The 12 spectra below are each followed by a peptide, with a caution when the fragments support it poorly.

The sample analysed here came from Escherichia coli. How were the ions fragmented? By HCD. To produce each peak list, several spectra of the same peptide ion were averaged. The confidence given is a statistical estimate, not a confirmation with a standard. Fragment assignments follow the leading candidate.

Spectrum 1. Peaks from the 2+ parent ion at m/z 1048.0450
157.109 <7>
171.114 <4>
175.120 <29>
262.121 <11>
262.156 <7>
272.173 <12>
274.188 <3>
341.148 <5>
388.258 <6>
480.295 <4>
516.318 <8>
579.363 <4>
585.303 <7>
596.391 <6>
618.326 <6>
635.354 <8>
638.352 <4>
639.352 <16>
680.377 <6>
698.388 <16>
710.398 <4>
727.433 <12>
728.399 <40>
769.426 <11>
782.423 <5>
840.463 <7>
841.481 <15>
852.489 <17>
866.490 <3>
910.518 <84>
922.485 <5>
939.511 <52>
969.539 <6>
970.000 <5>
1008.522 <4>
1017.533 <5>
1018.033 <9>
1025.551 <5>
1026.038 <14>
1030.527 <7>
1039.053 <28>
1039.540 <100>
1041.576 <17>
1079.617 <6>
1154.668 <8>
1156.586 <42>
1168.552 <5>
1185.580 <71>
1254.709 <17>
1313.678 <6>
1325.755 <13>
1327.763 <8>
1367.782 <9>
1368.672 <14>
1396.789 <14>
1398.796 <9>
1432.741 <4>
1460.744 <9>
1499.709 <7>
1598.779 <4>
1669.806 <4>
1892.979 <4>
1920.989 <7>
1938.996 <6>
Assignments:
y1 175.120
y2 274.188
y5 635.354
y6 782.423
y7 910.518
y8 1025.551
y9 1156.586
y11 1368.672
y12 1499.709
y13 1598.779
y14 1669.806
y17 1938.996
y17++ 970.000
b6 596.391
b7 727.433
b9 939.511
b11 1185.580
b12 1313.678
b13 1460.744
b17 1920.989
y1-H2O 157.109
y5-NH3 618.326
y8-NH3 1008.522
b5-NH3 480.295
b6-NH3 579.363
b7-NH3 710.398
b9-NH3 922.485
b11-NH3 1168.552
a13 1432.741
a17 1892.979
p-H2O++ 1039.053
p-NH3++ 1039.540
int(AV) 171.114
ID: RGVLAVMPDMDKFPYTVR
ID confidence: 99%
Close rivals: none close
Elemental formula: C94H151N25O25S2 | Calculated mass: 2094.0754 Da | Matched intensity: 62% | Backbone bonds with an ion: 12 of 17

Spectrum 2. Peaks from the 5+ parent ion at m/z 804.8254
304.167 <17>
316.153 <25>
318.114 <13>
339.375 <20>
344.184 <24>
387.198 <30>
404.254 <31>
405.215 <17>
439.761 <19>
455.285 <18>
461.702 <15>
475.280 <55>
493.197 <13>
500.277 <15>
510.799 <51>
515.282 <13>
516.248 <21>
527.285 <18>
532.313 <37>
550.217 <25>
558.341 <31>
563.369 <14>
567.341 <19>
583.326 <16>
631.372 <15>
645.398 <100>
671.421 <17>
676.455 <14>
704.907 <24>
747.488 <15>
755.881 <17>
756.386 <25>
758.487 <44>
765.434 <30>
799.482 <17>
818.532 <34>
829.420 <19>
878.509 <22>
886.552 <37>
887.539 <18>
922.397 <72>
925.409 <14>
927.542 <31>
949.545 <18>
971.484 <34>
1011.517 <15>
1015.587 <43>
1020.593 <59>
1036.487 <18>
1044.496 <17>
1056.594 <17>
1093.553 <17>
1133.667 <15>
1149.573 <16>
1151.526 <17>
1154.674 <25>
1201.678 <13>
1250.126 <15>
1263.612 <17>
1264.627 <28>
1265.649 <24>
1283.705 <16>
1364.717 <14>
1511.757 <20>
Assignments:
y4 404.254
y5 532.313
y6 645.398
y7 758.487
y9 1015.587
y11 1201.678
y19++ 1093.553
y22++ 1250.126
b7 765.434
b8 878.509
b8++ 439.761
b9 949.545
b9++ 475.280
b10 1020.593
b10++ 510.799
b11 1133.667
b11++ 567.341
b12++ 631.372
b13++ 704.907
y5-NH3 515.282
b11-H2O++ 558.341
int(SVE) 316.153
int(PRPVL) 563.369
int(PRPVLI) 676.455
ID: SDPRPVLIAALQFLGQQAEAHWQDFSVEQILQSAVK
ID confidence: 90%
Close rivals: none close
Elemental formula: C182H283N49O54 | Calculated mass: 4019.0905 Da | Matched intensity: 46% | Backbone bonds with an ion: 15 of 35

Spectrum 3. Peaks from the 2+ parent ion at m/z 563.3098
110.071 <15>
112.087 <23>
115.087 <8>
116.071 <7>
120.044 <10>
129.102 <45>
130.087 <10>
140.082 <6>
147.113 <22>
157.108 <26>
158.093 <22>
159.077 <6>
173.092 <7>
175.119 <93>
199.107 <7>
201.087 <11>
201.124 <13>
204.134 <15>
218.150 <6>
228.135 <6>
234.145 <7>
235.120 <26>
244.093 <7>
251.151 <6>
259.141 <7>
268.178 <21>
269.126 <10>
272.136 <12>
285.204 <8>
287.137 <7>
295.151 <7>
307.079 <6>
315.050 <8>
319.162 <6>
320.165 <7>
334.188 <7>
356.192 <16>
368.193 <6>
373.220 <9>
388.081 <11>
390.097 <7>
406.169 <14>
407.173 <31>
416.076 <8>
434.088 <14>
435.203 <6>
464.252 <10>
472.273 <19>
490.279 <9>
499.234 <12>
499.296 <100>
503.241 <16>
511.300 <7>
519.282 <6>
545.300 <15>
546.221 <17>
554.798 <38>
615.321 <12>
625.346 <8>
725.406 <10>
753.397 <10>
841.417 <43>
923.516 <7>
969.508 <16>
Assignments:
y1 175.119
y3 373.220
y5 615.321
y7 841.417
y8 969.508
b2 285.204
b4 511.300
b5 625.346
b6 753.397
y1-H2O 157.108
y1-NH3 158.093
y2-NH3 259.141
y3-NH3 356.192
b2-NH3 268.178
a6 725.406
p-NH3++ 554.798
imm R-NH3 112.087
ID: RKPENQPTR
ID confidence: 99%
Close rivals: none close
Elemental formula: C46H80N18O15 | Calculated mass: 1124.6051 Da | Matched intensity: 37% | Backbone bonds with an ion: 6 of 8

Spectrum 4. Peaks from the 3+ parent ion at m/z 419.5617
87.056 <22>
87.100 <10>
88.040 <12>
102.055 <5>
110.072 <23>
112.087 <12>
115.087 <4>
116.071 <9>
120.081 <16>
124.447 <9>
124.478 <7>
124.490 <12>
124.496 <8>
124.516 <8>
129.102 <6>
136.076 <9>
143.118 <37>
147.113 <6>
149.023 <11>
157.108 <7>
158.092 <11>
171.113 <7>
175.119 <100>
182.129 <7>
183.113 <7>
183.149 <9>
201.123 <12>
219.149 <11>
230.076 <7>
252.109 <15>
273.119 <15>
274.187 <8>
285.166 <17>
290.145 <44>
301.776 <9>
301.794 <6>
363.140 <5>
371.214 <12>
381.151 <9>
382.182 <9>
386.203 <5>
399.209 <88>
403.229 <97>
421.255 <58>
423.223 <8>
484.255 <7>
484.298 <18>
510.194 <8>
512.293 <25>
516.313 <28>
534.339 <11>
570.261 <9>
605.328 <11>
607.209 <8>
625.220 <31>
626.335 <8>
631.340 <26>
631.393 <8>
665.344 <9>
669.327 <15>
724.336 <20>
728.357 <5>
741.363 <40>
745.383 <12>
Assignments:
y1 175.119
y2 290.145
y3 403.229
y4 516.313
y5 631.340
y6 745.383
b2 285.166
b3 399.209
b4 512.293
b5 626.335
b6 741.363
y1-H2O 157.108
y1-NH3 158.092
y2-NH3 273.119
y3-NH3 386.203
y6-NH3 728.357
b3-NH3 382.182
b6-NH3 724.336
a3 371.214
a4 484.298
int(ND) 230.076
imm N 87.056
imm D 88.040
imm R-NH3 112.087
ID: RQNLNDLIDR
ID confidence: 99%
Close rivals: none close
Elemental formula: C51H89N19O18 | Calculated mass: 1255.6633 Da | Matched intensity: 58% | Backbone bonds with an ion: 8 of 9

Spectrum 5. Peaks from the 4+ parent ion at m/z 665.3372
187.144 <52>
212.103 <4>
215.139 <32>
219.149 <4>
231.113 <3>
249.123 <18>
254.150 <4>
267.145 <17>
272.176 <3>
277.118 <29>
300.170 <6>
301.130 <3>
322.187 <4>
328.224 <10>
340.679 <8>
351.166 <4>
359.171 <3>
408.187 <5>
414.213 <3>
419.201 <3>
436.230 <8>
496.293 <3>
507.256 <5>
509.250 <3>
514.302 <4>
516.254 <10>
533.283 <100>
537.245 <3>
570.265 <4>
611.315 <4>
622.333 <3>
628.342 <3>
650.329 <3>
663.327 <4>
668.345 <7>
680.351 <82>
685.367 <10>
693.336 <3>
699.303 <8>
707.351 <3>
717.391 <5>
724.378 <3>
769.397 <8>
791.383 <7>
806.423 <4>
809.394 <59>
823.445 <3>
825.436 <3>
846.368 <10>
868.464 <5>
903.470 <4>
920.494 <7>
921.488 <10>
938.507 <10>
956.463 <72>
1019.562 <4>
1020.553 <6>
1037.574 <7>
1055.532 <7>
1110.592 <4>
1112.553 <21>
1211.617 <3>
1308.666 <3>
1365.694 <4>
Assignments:
y4 496.293
y7 769.397
y8 868.464
y10 1110.592
y15++ 825.436
b6 570.265
b7 699.303
b8 846.368
y11-NH3++ 611.315
b6-NH3++ 277.118
ID: RSGPGDEFYLQAVQELVDSALAHR
ID confidence: 90%
Close rivals: none close
Elemental formula: C116H180N34O38 | Calculated mass: 2657.3198 Da | Matched intensity: 10% | Backbone bonds with an ion: 8 of 23

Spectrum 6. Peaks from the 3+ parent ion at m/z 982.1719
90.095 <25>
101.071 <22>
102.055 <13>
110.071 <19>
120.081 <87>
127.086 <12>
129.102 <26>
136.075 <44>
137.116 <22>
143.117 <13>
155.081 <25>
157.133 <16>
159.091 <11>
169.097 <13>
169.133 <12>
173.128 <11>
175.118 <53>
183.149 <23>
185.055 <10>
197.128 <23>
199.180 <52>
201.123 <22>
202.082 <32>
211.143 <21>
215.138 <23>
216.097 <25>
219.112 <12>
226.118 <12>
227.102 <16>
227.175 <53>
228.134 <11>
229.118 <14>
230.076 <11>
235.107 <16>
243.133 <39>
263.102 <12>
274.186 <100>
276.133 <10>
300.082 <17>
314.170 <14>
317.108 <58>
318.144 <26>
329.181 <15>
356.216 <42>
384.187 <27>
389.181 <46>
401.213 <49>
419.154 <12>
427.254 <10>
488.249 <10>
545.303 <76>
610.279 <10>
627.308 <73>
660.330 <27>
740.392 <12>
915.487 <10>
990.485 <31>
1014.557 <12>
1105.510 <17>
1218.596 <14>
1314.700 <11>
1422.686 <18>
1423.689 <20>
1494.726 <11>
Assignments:
y1 175.118
y2 274.186
y5 545.303
y6 660.330
y9 915.487
y10 1014.557
y13 1314.700
b2 202.082
b3 317.108
b2-NH3 185.055
b3-NH3 300.082
int(VDV) 314.170
int(SQL) 329.181
imm Q 101.071
imm E 102.055
imm F 120.081
ID: SNDFAEAVSQLAALAAAGKDVAALN(deam)GVDVR
ID confidence: 90%
Close rivals: none close
Elemental formula: C126H206N36O45 | Calculated mass: 2943.4938 Da | Matched intensity: 34% | Backbone bonds with an ion: 9 of 29

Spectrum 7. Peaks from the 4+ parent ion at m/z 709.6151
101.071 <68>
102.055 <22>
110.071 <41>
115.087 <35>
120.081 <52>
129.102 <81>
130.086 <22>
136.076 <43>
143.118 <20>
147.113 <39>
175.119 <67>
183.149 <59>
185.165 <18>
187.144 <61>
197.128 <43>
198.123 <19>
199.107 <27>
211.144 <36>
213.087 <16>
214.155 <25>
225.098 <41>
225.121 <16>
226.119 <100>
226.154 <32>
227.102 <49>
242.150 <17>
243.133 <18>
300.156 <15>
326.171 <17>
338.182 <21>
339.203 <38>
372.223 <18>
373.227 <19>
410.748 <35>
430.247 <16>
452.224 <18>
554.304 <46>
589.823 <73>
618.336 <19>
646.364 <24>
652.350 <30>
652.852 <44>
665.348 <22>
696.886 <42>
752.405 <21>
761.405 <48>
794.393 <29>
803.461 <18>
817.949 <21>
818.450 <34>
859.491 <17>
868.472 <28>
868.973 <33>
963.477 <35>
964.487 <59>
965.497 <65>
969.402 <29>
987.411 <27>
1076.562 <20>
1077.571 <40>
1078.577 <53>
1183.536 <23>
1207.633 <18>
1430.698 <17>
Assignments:
y1 175.119
y7++ 410.748
y10++ 554.304
y11++ 589.823
y12++ 646.364
y13++ 696.886
y14++ 761.405
y15++ 817.949
y16++ 868.472
b2 225.098
b3 338.182
b4 452.224
b9 987.411
y7-NH3 803.461
y14-H2O++ 752.405
b9-H2O 969.402
b11-H2O 1183.536
int(IAG) 242.150
imm E 102.055
imm H 110.071
imm F 120.081
y15++ M+1 818.450
y16++ M+1 868.973
ID: SHINFDDGTITIETIAGTEPAAHLRR
ID confidence: 99%
Close rivals: none close
Elemental formula: C122H195N37O41 | Calculated mass: 2834.4311 Da | Matched intensity: 35% | Backbone bonds with an ion: 13 of 25

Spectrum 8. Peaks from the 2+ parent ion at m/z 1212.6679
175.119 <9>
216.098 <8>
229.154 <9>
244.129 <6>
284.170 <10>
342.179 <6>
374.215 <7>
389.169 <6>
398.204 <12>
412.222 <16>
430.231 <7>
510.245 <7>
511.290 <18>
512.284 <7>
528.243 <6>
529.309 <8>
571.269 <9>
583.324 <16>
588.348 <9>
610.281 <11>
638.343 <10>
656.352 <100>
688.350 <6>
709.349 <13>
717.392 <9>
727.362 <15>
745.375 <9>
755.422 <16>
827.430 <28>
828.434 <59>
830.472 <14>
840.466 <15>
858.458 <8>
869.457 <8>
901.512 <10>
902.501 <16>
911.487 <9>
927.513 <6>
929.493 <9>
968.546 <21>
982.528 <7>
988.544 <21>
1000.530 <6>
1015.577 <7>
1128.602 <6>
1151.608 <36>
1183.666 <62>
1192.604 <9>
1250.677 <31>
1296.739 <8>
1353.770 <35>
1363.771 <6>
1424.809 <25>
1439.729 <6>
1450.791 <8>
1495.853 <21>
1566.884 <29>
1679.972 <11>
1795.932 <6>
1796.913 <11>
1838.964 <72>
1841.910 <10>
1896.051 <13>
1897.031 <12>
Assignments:
y2 284.170
y5 656.352
y6 755.422
y7 902.501
y8 1015.577
y10 1183.666
y11 1296.739
y12 1353.770
y13 1424.809
y14 1495.853
y15 1566.884
y16 1679.972
y18 1896.051
b3 216.098
b5 430.231
b8 745.375
b9 858.458
b10 929.493
b11 1000.530
b13 1128.602
b6-H2O 511.290
b8-H2O 727.362
b10-H2O 911.487
b11-H2O 982.528
a9 830.472
a10 901.512
int(PFQH) 510.245
b6-H2O M+1 512.284
y18 M+1 1897.031
ID: SGALTVSEIAAAGLPALFVPFQHK
ID confidence: 99%
Close rivals: none close
Elemental formula: C113H178N28O31 | Calculated mass: 2423.3213 Da | Matched intensity: 49% | Backbone bonds with an ion: 15 of 23

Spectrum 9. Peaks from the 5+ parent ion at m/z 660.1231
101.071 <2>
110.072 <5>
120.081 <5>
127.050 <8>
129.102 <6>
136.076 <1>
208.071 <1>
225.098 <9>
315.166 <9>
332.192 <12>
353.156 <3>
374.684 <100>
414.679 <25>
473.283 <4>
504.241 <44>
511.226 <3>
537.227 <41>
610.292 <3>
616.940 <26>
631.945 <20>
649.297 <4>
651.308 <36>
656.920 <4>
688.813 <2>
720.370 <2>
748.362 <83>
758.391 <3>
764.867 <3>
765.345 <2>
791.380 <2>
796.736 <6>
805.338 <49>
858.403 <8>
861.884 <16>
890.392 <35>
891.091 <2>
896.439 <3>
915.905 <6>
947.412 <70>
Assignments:
y5 473.283
y26+++ 896.439
b2 225.098
b3 353.156
b5 511.226
b6 610.292
imm Q 101.071
imm H 110.072
ID: SHQTGVN(deam)GENNSVRLSIQGGHLGHDNNGGIAR
ID confidence: 30%
Close rivals: SHQTGVNGENNSVRLSIQGGHLGHDNN(deam)GGIAR (15%); SHQTGVNGEN(deam)NSVRLSIQGGHLGHDNNGGIAR (5%); SHQTGVNGENN(deam)SVRLSIQGGHLGHDNNGGIAR (5%); anything else (45%)

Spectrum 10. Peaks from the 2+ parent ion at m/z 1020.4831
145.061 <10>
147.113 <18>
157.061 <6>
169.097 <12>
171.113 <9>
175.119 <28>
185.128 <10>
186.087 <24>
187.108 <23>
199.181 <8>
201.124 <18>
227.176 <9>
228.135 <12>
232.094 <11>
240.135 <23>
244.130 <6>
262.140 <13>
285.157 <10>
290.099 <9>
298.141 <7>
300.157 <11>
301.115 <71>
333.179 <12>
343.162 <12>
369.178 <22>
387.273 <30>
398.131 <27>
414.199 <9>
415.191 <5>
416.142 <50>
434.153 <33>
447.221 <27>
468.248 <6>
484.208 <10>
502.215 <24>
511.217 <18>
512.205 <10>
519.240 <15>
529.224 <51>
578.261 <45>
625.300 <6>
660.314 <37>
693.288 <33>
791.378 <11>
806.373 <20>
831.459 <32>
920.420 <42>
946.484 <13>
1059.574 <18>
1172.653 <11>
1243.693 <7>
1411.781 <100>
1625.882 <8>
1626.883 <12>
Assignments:
y1 147.113
y2 262.140
y3 333.179
y4 447.221
y5 578.261
y6 693.288
y7 806.373
b2 145.061
b3 232.094
b5 434.153
y2-H2O 244.130
b4-H2O 301.115
b5-H2O 416.142
b6-H2O 529.224
int(SSD) 290.099
ID: SGSSDLLAAFGIN(deam)LDMNADK
ID confidence: 99%
Close rivals: none close
Elemental formula: C86H138N22O33S | Calculated mass: 2038.9517 Da | Matched intensity: 37% | Backbone bonds with an ion: 10 of 19

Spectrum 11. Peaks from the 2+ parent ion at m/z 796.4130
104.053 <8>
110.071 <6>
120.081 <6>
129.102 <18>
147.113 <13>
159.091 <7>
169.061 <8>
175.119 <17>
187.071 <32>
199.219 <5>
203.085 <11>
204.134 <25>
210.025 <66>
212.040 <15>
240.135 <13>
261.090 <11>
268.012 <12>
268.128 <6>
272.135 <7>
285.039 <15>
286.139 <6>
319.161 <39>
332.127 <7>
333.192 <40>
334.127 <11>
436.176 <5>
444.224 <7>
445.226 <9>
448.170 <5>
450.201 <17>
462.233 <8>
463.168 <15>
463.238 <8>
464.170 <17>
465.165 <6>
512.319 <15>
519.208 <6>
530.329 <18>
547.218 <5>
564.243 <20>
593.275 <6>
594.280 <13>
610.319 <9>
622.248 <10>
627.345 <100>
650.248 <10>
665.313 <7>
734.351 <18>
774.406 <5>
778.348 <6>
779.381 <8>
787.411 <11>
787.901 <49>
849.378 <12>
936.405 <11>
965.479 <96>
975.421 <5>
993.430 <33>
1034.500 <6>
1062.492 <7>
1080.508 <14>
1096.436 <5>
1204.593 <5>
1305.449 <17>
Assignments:
y1 175.119
y9 965.479
y10 1080.508
b4 512.319
b5 627.345
b11 1204.593
y2-NH3 272.135
y10-H2O 1062.492
b5-NH3 610.319
p-H2O++ 787.411
p-NH3++ 787.901
int(NTSF) 450.201
imm F 120.081
ID: RLLEN(deam)GANTSFVNR
ID confidence: 90%
Close rivals: none close
Elemental formula: C67H110N22O23 | Calculated mass: 1590.8114 Da | Matched intensity: 34% | Backbone bonds with an ion: 4 of 13

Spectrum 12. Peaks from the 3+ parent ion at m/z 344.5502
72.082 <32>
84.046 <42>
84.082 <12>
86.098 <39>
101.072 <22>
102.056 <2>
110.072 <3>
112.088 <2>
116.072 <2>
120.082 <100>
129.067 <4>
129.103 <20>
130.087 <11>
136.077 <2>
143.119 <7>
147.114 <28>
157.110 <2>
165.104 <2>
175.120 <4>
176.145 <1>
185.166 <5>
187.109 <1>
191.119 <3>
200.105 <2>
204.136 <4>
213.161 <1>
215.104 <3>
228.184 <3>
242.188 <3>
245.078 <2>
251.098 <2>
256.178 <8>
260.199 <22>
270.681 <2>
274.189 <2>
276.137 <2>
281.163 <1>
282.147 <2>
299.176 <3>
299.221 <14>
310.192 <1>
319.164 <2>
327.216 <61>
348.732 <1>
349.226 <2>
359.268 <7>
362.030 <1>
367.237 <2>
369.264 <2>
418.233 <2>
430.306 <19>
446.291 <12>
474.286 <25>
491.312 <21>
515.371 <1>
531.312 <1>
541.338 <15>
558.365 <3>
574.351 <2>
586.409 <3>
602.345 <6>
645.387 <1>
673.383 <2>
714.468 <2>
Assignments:
y1 147.114
y2 260.199
y3 359.268
y4 430.306
y5 558.365
b2 256.178
b3 327.216
b4 474.286
b5 602.345
b6 673.383
y1-H2O 129.103
y1-NH3 130.087
y2-H2O 242.188
y5-NH3 541.338
b2-NH3++ 120.082
b3-NH3 310.192
a2 228.184
a3 299.221
a4 446.291
a5 574.351
a6 645.387
int(VI-CO) 185.166
int(QA) 200.105
int(VI) 213.161
int(FQ) 276.137
int(QAV) 299.176
imm V 72.082
imm Q-NH3 84.046
imm K-NH3 84.082
imm L/I 86.098
imm Q 101.072
imm R-NH3 112.088
ID: RVAFQAVIK
ID confidence: 99%
Close rivals: none close
Elemental formula: C48H82N14O11 | Calculated mass: 1030.6287 Da | Matched intensity: 85% | Backbone bonds with an ion: 7 of 8